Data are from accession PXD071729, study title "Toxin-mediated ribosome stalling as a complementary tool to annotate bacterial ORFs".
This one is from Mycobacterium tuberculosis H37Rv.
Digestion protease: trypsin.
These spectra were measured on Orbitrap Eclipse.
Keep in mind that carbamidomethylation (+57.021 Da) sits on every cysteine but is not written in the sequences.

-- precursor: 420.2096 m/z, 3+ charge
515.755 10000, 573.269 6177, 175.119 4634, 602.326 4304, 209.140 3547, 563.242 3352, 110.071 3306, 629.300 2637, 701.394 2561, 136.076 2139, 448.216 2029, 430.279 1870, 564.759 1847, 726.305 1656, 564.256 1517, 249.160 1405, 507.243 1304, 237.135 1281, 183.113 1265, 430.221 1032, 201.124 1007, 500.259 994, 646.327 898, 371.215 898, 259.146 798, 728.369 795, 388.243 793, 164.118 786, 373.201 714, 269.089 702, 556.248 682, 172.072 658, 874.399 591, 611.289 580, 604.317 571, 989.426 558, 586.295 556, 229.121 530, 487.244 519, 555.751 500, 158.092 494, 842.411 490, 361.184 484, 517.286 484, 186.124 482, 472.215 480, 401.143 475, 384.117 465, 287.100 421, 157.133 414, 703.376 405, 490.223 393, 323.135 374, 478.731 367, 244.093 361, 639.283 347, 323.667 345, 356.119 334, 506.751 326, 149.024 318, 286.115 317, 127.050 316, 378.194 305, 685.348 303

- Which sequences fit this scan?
  * LDGNNVEEGRR [almost certain, 99%]

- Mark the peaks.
  158.092 y1-NH3 | 172.072 internal-GN | 175.119 y1 | 201.124 a2 | 229.121 b2 | 259.146 y4²⁺ | 286.115 internal-GNN | 287.100 internal-DGN | 323.667 y5²⁺ | 371.215 y3-NH3 | 373.201 y6²⁺ | 388.243 y3 | 401.143 internal-DGNN | 430.221 y7²⁺ | 472.215 internal-EEGR | 478.731 y8-NH3²⁺ | 487.244 y8²⁺ | 500.259 y4-NH3 | 506.751 y9-H2O²⁺ | 507.243 y9-NH3²⁺ | 515.755 y9²⁺ | 517.286 y4 | 564.759 y10-NH3²⁺ | 573.269 y10²⁺ | 629.300 y5-NH3 | 646.327 y5 | 728.369 y6-NH3 | 842.411 y7-NH3
Looks chimeric with: LYDSADR, charge 2, m/z 420.20; its peaks: 361.184 y3 | 448.216 y4 | 563.242 y5 | 726.305 y6